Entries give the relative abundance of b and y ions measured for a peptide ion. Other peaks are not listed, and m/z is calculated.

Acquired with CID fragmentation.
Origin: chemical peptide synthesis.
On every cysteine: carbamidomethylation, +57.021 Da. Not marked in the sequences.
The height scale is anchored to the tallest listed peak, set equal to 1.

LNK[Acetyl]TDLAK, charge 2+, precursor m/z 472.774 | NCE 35
<pre>
147.113 Th / 0.060 (y1)
218.150 Th / 0.090 (y2)
228.134 Th / 0.250 (b2)
331.234 Th / 0.190 (y3)
359.211 Th / 0.080 (y6++)
398.240 Th / 0.360 (b3)
416.232 Th / 0.390 (y7++)
446.261 Th / 0.150 (y4)
499.287 Th / 0.030 (b4)
547.309 Th / 0.560 (y5)
614.314 Th / 0.130 (b5)
717.414 Th / 1.000 (y6)
727.398 Th / 0.050 (b6)
798.436 Th / 0.080 (b7)
831.457 Th / 0.270 (y7)
</pre>

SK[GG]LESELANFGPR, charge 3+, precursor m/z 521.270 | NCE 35
<pre>
175.119 Th / 0.110 (y1)
238.634 Th / 0.030 (y4++)
272.172 Th / 0.280 (y2)
295.656 Th / 0.160 (y5++)
329.193 Th / 1.000 (y3)
330.177 Th / 0.210 (b2)
331.174 Th / 0.110 (y6++)
387.716 Th / 0.350 (y7++)
394.693 Th / 0.130 (b6++)
443.261 Th / 0.090 (b3)
451.235 Th / 0.820 (b7++)
452.238 Th / 0.150 (y8++)
476.262 Th / 0.510 (y4)
486.753 Th / 0.900 (b8++)
495.754 Th / 0.260 (y9++)
543.775 Th / 0.450 (b9++)
560.275 Th / 0.080 (y10++)
572.304 Th / 0.200 (b4)
590.305 Th / 0.900 (y5)
617.309 Th / 0.880 (b10++)
645.820 Th / 0.370 (b11++)
659.336 Th / 0.120 (b5)
661.342 Th / 0.580 (y6)
694.346 Th / 0.050 (b12++)
737.886 Th / 0.040 (y12++)
774.426 Th / 0.090 (y7)
788.378 Th / 0.440 (b6)
901.463 Th / 0.150 (b7)
903.468 Th / 0.020 (y8)
972.500 Th / 0.080 (b8)
990.500 Th / 0.010 (y9)
1086.543 Th / 0.040 (b9)
</pre>

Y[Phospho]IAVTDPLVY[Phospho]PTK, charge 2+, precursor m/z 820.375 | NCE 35
<pre>
248.160 Th / 0.020 (y2)
345.213 Th / 0.180 (y3)
357.121 Th / 0.370 (b2)
400.701 Th / 0.100 (y6++)
428.158 Th / 0.300 (b3)
449.228 Th / 0.050 (y7++)
527.227 Th / 0.330 (b4)
557.265 Th / 0.030 (y9++)
588.243 Th / 0.430 (y4)
606.799 Th / 0.140 (y10++)
628.274 Th / 0.120 (b5)
642.318 Th / 0.320 (y11++)
687.311 Th / 0.380 (y5)
698.860 Th / 0.220 (y12++)
743.301 Th / 0.560 (b6)
800.395 Th / 0.900 (y6)
840.354 Th / 0.030 (b7)
897.448 Th / 0.730 (y7)
953.438 Th / 0.230 (b8)
1012.475 Th / 0.480 (y8)
1052.506 Th / 0.320 (b9)
1113.523 Th / 1.000 (y9)
1212.591 Th / 0.350 (y10)
1283.628 Th / 0.340 (y11)
1295.536 Th / 0.320 (b10)
1392.589 Th / 0.060 (b11)
1396.712 Th / 0.140 (y12)
1493.636 Th / 0.140 (b12)
</pre>

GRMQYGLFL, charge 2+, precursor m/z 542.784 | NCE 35
<pre>
279.170 Th / 0.420 (y2)
318.650 Th / 0.020 (b5++)
392.254 Th / 0.020 (y3)
403.703 Th / 0.050 (b7++)
449.276 Th / 0.040 (y4)
473.229 Th / 0.080 (b4)
477.237 Th / 1.000 (b8++)
514.273 Th / 0.020 (y8++)
612.339 Th / 0.050 (y5)
636.292 Th / 0.080 (b5)
693.314 Th / 0.030 (b6)
806.398 Th / 0.630 (b7)
871.438 Th / 0.020 (y7)
953.466 Th / 0.160 (b8)
</pre>

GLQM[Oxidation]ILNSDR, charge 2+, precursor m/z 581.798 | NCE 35
<pre>
175.119 Th / 0.045 (y1)
290.146 Th / 0.112 (y2)
299.171 Th / 0.079 (b3)
359.198 Th / 0.022 (y6++)
377.178 Th / 0.427 (y3)
446.207 Th / 0.180 (b4)
491.221 Th / 1.000 (y4)
496.745 Th / 0.742 (y8++)
553.287 Th / 0.079 (y9++)
559.291 Th / 0.641 (b5)
604.305 Th / 0.854 (y5)
672.375 Th / 0.742 (b6)
717.389 Th / 0.292 (y6)
786.418 Th / 0.236 (b7)
864.424 Th / 0.427 (y7)
873.450 Th / 0.101 (b8)
988.477 Th / 0.056 (b9)
992.483 Th / 0.067 (y8)
</pre>

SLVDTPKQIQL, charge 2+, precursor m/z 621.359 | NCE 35
<pre>
201.123 Th / 0.040 (b2)
260.160 Th / 0.110 (y2)
300.192 Th / 0.040 (b3)
373.245 Th / 0.020 (y3)
415.219 Th / 0.040 (b4)
491.782 Th / 0.130 (b9++)
516.266 Th / 0.110 (b5)
521.301 Th / 0.060 (y9++)
555.811 Th / 1.000 (b10++)
577.843 Th / 0.010 (y10++)
613.319 Th / 0.020 (b6)
726.451 Th / 0.110 (y6)
827.499 Th / 0.040 (y7)
869.473 Th / 0.110 (b8)
942.525 Th / 0.070 (y8)
982.557 Th / 0.280 (b9)
1041.594 Th / 0.030 (y9)
1110.615 Th / 0.020 (b10)
</pre>

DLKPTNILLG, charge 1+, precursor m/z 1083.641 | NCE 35
<pre>
454.266 Th / 0.020 (b4)
555.314 Th / 0.030 (b5)
669.357 Th / 0.050 (b6)
727.435 Th / 0.370 (y7)
782.441 Th / 0.420 (b7)
855.530 Th / 0.160 (y8)
895.525 Th / 0.450 (b8)
968.614 Th / 0.620 (y9)
1008.609 Th / 1.000 (b9)
</pre>